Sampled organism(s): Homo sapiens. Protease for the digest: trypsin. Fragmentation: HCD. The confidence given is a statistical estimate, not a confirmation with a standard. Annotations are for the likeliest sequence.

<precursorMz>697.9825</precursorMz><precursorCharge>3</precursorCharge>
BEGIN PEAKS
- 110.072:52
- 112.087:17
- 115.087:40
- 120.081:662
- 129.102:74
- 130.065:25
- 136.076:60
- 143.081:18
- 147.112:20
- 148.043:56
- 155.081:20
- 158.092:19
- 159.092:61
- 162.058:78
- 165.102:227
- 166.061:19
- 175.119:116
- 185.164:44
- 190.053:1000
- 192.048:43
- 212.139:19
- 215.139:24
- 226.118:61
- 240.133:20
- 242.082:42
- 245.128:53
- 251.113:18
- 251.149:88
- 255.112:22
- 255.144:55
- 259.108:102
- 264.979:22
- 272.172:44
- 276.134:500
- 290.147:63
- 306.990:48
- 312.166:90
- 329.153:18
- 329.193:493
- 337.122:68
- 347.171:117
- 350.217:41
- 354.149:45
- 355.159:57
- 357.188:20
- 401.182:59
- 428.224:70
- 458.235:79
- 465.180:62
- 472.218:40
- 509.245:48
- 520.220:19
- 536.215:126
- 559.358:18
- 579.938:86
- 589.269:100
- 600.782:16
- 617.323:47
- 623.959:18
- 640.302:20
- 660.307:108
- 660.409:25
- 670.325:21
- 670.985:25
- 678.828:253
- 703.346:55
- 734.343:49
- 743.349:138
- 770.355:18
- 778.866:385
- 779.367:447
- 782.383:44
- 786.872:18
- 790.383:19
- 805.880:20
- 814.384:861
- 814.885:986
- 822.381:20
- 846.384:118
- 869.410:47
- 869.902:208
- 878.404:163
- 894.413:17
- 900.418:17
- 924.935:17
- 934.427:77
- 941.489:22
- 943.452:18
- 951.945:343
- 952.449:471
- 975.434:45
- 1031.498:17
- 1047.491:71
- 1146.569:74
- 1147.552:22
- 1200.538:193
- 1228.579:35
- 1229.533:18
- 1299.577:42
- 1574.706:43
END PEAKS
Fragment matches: 112.09 is Imm-R-NH3, 115.09 is internal AA-CO, 120.08 is Imm-F, 143.08 is internal AA, 155.08 is internal GP, 158.09 is y1-NH3, 159.09 is Imm-W, 162.06 is a1, 165.10 is y3++, 175.12 is y1, 190.05 is b1, 226.12 is internal PQ, 255.14 is y2-NH3, 272.17 is y2, 276.13 is internal FQ, 312.17 is y3-NH3, 329.19 is y3, 337.12 is b2, 347.17 is internal FQA, 355.16 is internal PQE, 357.19 is internal AER, 401.18 is b3-CH4SO, 428.22 is internal AAER, 458.24 is y4, 465.18 is b3, 472.22 is b4-CH4SO, 536.22 is b4, 589.27 is y5, 600.78 is y10++, 660.31 is y6, 678.83 is y11++, 734.34 is y12-H2O++, 743.35 is y12++, 770.36 is y13-NH3++, 778.87 is y13++, 779.37 is y13++ M+1, 805.88 is y14-NH3++, 814.38 is y14++, 814.89 is y14++ M+1, 846.38 is y7, 869.41 is y15-H2O++, 869.90 is y15-NH3++, 878.40 is y15++, 951.95 is y16++, 952.45 is y16++ M+1, 975.43 is y8, 1200.54 is y10, 1229.53 is b10-NH3
Top hit: (ac)-M(ox)FQAAERPQEWAMEGPR
Confidence: 99%
PTMs: acetylation on the N-terminus and oxidation on M1
Molecular formula: C90H134N26O28S2
Theoretical neutral mass: 2090.9302 Da
Explained intensity: 82%
Protein match: NF-kappa-B inhibitor alpha (NFKBIA, P25963)
Organism: Homo sapiens
Order not shown by the fragments: P8-Q9